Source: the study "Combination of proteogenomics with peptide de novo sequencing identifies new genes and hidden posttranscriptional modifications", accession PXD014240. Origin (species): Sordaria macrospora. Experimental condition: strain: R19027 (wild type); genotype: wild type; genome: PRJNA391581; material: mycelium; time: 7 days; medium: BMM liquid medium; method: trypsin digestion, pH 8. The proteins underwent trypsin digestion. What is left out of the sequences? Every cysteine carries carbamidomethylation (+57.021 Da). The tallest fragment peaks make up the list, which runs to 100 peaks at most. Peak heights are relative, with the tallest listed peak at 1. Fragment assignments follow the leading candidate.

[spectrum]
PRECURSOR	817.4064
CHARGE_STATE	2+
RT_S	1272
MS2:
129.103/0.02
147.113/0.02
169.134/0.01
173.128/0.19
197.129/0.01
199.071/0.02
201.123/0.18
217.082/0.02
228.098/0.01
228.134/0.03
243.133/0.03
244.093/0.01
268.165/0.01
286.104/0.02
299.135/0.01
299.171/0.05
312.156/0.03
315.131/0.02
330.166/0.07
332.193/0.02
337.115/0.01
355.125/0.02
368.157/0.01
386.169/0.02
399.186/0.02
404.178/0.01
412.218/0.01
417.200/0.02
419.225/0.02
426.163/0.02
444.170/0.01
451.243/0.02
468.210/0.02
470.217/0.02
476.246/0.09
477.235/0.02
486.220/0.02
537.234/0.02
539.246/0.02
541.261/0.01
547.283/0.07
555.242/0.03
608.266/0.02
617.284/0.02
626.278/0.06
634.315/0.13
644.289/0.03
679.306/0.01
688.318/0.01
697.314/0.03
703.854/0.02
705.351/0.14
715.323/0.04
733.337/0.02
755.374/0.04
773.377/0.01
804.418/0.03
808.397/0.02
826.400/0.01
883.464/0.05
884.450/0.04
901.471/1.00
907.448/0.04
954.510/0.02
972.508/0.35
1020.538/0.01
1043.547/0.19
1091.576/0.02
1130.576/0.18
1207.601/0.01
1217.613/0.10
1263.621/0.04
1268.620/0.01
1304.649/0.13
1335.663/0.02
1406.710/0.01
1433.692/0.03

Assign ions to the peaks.
129.103 -> y1-18; 147.113 -> y1; 169.134 -> internal-PV-28; 173.128 -> a2; 197.129 -> internal-PV; 199.071 -> internal-ES-18; 201.123 -> b2; 217.082 -> internal-ES; 243.133 -> internal-LE; 268.165 -> internal-APV; 312.156 -> b3-18; 330.166 -> b3; 332.193 -> y3; 399.186 -> b4-18; 417.200 -> b4; 419.225 -> y4; 451.243 -> y10^2; 476.246 -> y5; 486.220 -> b5-18; 547.283 -> y6; 617.284 -> y7-17; 634.315 -> y7; 644.289 -> b7-18; 688.318 -> y8-17; 705.351 -> y8; 715.323 -> b8-18; 733.337 -> b8; 804.418 -> y9; 808.397 -> p-18^2; 883.464 -> y10-18; 884.450 -> y10-17; 901.471 -> y10; 954.510 -> y11-18; 972.508 -> y11; 1043.547 -> y12; 1130.576 -> y13; 1217.613 -> y14; 1304.649 -> y15; 1433.692 -> y16

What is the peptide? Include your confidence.
* SLESSSAAPVASAGSNAK	very high